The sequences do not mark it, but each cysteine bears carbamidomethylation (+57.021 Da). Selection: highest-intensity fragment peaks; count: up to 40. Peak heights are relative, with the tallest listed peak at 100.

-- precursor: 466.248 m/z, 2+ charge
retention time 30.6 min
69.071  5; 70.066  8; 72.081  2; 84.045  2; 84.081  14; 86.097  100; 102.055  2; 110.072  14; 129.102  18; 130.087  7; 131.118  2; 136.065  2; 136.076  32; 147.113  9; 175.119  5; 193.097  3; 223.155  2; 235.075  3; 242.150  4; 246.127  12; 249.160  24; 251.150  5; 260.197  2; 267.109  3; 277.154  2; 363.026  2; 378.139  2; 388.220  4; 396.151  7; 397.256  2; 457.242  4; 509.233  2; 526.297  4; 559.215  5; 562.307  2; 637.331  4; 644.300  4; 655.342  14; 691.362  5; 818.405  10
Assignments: 86.097 is L/I immonium, 136.076 is Y immonium, 249.160 is a2, 129.102 is y1-H2O, 110.072 is H immonium, 655.342 is y5, 84.081 is K-NH3 immonium, 818.405 is y6, 147.113 is y1, 396.151 is int. EEH, 130.087 is y1-NH3, 251.150 is int. HL, 559.215 is int. YEEH, 526.297 is y4, 637.331 is y5-H2O, 457.242 is p-H2O^2+, 267.109 is int. EH, 277.154 is b2, 397.256 is y3, 102.055 is E immonium, 84.045 is E-H2O immonium, 260.197 is y2, 223.155 is int. HL-CO, 378.139 is int. EEH-H2O, 509.233 is int. EEHL
Proposed sequence: IYEEHLK
Certainty: confident, 99%
Modifications: none
Calculated monoisotopic mass: 930.4811 Da
Matched intensity: 83%
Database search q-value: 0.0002
Observed mass: 930.481 Da

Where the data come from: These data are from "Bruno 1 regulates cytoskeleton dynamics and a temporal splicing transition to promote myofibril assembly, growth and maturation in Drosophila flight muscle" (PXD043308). Organism: Drosophila melanogaster. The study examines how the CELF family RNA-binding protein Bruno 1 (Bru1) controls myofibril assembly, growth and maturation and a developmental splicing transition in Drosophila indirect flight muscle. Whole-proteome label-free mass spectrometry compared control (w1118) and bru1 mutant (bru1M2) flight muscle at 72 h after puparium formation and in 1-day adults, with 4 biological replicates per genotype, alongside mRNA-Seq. Sample details: material: flight muscle. Peptides were produced with trypsin as the protease. For these measurements the instrument was Q Exactive HF and fragmentation was done by HCD.